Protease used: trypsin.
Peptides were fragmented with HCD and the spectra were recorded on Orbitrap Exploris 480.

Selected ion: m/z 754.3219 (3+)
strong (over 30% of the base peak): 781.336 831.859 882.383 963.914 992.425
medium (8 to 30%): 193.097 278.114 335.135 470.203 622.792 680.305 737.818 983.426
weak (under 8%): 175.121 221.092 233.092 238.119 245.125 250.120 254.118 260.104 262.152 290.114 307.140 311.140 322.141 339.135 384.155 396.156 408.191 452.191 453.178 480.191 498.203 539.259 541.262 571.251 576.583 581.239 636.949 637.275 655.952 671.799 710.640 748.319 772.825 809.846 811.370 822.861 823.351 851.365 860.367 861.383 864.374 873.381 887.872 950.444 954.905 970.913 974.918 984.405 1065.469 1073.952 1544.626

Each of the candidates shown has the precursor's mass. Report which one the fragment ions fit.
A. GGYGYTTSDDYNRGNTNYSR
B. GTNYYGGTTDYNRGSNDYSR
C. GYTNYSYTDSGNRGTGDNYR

Final answer: A, GGYGYTTSDDYNRGNTNYSR.

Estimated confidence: 0.99
Assigned peaks: 175.121 y1, 193.097 internal GY-CO, 221.092 internal GY, 245.125 y2-NH3, 250.120 a3, 260.104 b3-H2O, 262.152 y2, 278.114 b3, 307.140 a4, 322.141 internal GYT, 335.135 b4, 384.155 internal YGY, 408.191 y3-NH3, 470.203 a5, 480.191 b5-H2O, 498.203 b5, 539.259 y4, 541.262 y9(2+), 581.239 b6-H2O, 622.792 y10(2+), 671.799 y11-NH3(2+), 680.305 y11(2+), 737.818 y12(2+), 748.319 prec-H2O(3+), 772.825 y13-NH3(2+), 781.336 y13(2+), 811.370 y7, 822.861 y14-H2O(2+), 823.351 y14-NH3(2+), 831.859 y14(2+), 873.381 y15-H2O(2+), 882.383 y15(2+), 950.444 y8-NH3, 954.905 y16-H2O(2+), 963.914 y16(2+), 983.426 y17-H2O(2+), 992.425 y17(2+), 1073.952 y18(2+), 1544.626 y13-NH3